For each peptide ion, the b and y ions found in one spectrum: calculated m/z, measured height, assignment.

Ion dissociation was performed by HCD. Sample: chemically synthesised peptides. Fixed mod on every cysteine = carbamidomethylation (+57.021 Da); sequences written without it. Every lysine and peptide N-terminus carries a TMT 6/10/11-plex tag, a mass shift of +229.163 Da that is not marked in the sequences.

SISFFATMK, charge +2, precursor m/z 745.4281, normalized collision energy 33
317.202 82 b1
376.276 100 y1
430.286 63 b2
507.316 43 y2
517.318 50 b3
608.364 57 y3
664.387 51 b4
679.401 60 y4
811.455 48 b5
826.469 63 y5
882.492 40 b6
973.538 30 y6
983.540 20 b7
1060.570 63 y7
1114.580 13 b8
1173.654 19 y8

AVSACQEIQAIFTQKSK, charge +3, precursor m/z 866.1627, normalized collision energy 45
301.207 100 b1
376.276 67 y1
400.276 67 b2
463.308 38 y2
487.308 77 b3
525.340 5 y5^2
558.345 91 b4
598.874 6 y6^2
718.376 71 b5
820.566 17 y3
846.434 46 b6
948.624 6 y4
975.477 100 b7
1049.672 16 y5
1088.561 22 b8
1196.740 21 y6
1216.619 16 b9
1287.656 5 b10
1380.861 5 y8
1508.920 4 y9

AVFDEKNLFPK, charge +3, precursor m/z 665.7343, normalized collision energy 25
473.328 67 y2
662.371 67 b4
667.416 100 y7^2
688.403 33 b8^2
761.937 67 b9^2

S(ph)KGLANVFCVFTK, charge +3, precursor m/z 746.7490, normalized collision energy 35
376.276 36 y1
377.717 3 b2^2
397.169 7 b1
406.228 6 b3^2
442.249 1 y5^2
462.770 20 b4^2
477.323 55 y2
498.288 18 b5^2
555.310 45 b6^2
604.844 44 b7^2
624.392 100 y3
678.378 27 b8^2
723.460 45 y4
754.426 1 b2
758.393 20 b9^2
807.928 6 b10^2
881.462 3 b11^2
883.491 50 y5
921.539 5 y12^2
1030.559 35 y6
1129.628 5 y7
1243.671 4 y8
1314.708 3 y9

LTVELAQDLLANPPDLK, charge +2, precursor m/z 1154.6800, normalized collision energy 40
343.254 24 b1
376.276 24 y1
444.302 27 b2
489.360 51 y2
543.370 22 b3
604.387 9 y3
672.413 67 b4
701.440 20 y4
785.497 37 b5
798.492 100 y5
856.534 27 b6
912.535 13 y6
983.572 9 y7
984.593 14 b7
1096.656 3 y8
1099.620 50 b8
1209.740 2 y9
1212.704 22 b9
1324.767 2 y10
1325.788 13 b10
1396.825 7 b11
1452.826 1 y11
1510.868 6 b12

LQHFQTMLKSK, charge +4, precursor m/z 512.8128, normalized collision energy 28
304.690 47 b3^2
343.254 7 b1
376.276 17 y1
378.224 20 b4^2
410.786 16 y3^2
442.253 24 b5^2
463.308 13 y2
467.328 23 y4^2
471.313 49 b2
480.960 2 y8^3
492.777 5 b6^2
526.646 3 y9^3
529.314 3 b9^3
532.849 35 y5^2
583.373 100 y6^2
608.372 54 b3
614.839 1 b8^2
647.402 79 y7^2
720.936 28 y8^2
755.440 8 b4
820.566 1 y3